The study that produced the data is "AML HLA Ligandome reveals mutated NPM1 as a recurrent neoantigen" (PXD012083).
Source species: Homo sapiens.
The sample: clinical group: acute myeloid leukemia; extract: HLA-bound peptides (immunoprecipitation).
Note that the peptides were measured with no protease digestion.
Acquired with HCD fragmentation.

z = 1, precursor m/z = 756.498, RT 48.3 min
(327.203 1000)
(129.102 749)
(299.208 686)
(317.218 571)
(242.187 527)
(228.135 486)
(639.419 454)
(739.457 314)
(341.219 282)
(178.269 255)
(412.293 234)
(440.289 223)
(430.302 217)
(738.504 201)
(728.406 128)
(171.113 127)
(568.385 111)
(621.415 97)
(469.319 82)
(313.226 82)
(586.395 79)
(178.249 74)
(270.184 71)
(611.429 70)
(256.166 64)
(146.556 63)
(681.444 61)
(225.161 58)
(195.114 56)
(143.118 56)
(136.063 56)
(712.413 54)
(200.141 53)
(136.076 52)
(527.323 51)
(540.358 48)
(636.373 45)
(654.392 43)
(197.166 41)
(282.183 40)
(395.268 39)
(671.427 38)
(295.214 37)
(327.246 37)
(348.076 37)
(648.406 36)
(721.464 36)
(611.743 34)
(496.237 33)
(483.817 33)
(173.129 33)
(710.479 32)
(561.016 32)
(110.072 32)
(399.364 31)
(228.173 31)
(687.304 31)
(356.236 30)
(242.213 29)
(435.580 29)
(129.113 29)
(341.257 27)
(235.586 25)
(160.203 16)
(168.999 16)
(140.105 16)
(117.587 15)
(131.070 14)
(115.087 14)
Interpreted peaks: y3 +KAV (317.218) | y4 +I (430.302) | y6 +GV (586.395) | b2 +AV (171.113) | b3 +G (228.135) | b4 +V (327.203) | b5 +I (440.289) | b6 +K (568.385) | b7 +A (639.419) | y3-H2O (299.208) | y4-H2O (412.293) | b7-H2O (621.415) | a2 (143.118) | a3 (200.141) | int IK (242.187) | int VGV (256.166) | int GVI (270.184) | int IKA (313.226) | int VIK (341.257)
Putative peptide: AVGVIKAV
Confidence in the match: moderate
Competing matches: AVGVLKAV [very weak]
Observed mass: 755.491 Da